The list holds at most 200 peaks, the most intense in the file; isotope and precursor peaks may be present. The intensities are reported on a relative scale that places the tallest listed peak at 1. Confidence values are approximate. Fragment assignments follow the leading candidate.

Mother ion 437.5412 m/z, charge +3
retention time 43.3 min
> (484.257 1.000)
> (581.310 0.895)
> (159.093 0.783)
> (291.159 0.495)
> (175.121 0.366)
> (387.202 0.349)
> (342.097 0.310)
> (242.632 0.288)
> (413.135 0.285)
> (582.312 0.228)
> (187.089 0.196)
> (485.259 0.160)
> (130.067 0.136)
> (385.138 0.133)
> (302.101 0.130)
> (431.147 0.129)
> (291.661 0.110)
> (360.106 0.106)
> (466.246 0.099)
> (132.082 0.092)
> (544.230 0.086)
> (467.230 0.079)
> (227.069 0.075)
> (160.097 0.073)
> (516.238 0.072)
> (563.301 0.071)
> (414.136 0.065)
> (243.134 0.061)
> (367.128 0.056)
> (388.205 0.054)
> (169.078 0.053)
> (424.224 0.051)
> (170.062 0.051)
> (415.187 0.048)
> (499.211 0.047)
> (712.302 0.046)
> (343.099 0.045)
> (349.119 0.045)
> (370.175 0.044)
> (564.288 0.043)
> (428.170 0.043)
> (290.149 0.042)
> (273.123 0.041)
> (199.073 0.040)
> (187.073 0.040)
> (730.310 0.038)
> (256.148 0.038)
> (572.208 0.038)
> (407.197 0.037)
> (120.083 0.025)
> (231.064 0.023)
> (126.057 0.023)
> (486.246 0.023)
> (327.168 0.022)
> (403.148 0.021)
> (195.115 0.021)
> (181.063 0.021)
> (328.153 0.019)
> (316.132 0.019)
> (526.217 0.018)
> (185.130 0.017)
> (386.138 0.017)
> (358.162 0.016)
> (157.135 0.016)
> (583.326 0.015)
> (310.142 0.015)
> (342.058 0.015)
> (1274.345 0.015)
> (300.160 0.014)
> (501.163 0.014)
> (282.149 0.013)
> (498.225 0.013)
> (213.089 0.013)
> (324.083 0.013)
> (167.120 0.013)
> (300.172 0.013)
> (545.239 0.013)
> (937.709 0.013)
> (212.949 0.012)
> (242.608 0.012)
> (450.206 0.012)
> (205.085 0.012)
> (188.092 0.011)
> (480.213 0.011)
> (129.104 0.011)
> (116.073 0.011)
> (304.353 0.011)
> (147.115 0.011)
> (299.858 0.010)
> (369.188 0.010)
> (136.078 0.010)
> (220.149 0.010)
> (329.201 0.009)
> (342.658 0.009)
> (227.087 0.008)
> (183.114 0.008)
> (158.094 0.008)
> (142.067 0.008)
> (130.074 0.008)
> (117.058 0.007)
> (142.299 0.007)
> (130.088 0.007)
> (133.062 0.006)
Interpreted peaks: 175.121 = y1 +R; 290.149 = y2 +D; 387.202 = y3 +P; 484.257 = y4 +P; 242.632 = y4 2+; 581.310 = y5 +P; 291.159 = y5 2+; 360.106 = b3 +EDD; 431.147 = b4 +A; 544.230 = b5 +L; 730.310 = b6 +W; 158.094 = y1-NH3; 273.123 = y2-NH3; 369.188 = y3-H2O; 370.175 = y3-NH3; 466.246 = y4-H2O; 467.230 = y4-NH3; 563.301 = y5-H2O; 564.288 = y5-NH3; 227.069 = b2-H2O; 342.097 = b3-H2O; 413.135 = b4-H2O; 526.217 = b5-H2O; 712.302 = b6-H2O; 403.148 = a4; 516.238 = a5; 157.135 = internal AL-CO; 167.120 = internal PP-CO; 185.130 = internal AL; 187.073 = internal DA; 195.115 = internal PP; 213.089 = internal PD; 231.064 = internal DD; 300.160 = internal DAL; 300.172 = internal LW; 302.101 = internal DDA; 310.142 = internal PPD; 407.197 = internal PPPD; 415.187 = internal DDAL; 159.093 = imm W; 160.097 = imm W isotope; 243.134 = y4 2+ isotope; 291.661 = y5 2+ isotope; 343.099 = b3-H2O isotope; 388.205 = y3 isotope; 414.136 = b4-H2O isotope; 485.259 = y4 isotope; 582.312 = y5 isotope
Leading candidate: EDDALWPPPDR, 99%
Mods: none | Precursor error: +6.0 ppm | Matched intensity: 82% | Stretches of unproven order: E1-D3

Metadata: Species: Homo sapiens. The proteins underwent trypsin digestion. Ions fragmented via HCD.